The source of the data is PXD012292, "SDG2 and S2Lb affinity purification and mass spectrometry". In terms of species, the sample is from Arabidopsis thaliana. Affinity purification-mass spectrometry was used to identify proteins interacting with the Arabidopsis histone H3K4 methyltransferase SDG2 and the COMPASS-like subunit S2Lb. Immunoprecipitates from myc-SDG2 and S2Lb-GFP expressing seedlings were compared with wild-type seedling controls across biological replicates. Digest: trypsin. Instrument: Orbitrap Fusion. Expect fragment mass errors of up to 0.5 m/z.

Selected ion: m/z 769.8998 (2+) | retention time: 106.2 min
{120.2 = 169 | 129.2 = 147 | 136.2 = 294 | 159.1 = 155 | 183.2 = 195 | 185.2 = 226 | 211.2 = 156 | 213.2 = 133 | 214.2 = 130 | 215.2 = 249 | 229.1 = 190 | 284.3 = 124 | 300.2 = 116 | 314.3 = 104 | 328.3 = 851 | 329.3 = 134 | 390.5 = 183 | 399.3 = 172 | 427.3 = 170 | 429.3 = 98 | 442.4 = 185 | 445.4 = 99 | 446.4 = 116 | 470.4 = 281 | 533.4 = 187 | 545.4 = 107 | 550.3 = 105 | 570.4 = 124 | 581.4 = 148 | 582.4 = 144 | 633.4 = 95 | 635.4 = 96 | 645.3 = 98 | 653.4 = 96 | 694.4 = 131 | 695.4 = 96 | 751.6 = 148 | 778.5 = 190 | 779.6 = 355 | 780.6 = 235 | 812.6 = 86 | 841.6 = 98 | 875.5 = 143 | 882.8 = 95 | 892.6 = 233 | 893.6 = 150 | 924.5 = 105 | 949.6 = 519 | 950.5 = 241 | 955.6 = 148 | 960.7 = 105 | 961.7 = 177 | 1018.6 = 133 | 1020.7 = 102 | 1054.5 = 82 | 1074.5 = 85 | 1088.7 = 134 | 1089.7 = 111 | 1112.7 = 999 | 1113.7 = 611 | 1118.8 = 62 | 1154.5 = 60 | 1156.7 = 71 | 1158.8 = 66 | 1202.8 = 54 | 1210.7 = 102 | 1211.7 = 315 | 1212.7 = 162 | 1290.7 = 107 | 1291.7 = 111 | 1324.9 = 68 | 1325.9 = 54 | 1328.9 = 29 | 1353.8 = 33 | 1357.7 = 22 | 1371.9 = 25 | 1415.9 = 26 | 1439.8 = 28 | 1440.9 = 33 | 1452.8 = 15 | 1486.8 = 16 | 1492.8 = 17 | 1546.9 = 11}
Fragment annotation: {"446.4": "y3", "533.4": "y4", "892.6": "y7", "949.6": "y8", "1112.7": "y9", "1211.7": "y10", "1324.9": "y11", "1439.8": "y12", "215.2": "b2", "328.3": "b3", "427.3": "b4", "129.2": "y1-H2O", "429.3": "y3-NH3", "300.2": "a3", "399.3": "a4", "875.5": "b8-H2O or y7-NH3", "136.2": "immonium Y", "159.1": "immonium W", "893.6": "y7 iso1", "950.5": "y8 iso1", "1113.7": "y9 iso1", "1212.7": "y10 iso1", "1325.9": "y11 iso1"}
Top hit: VDLVYGDMLSWLK
Certainty: confident
Modifications: none | Calculated mass: 1537.7851 Da | Error: -0.0 ppm | Share of listed intensity explained: 47% | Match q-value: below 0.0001 | Precursor neutral mass: 1537.785 Da | Residues the ladder does not order: D7-L9, W11-K13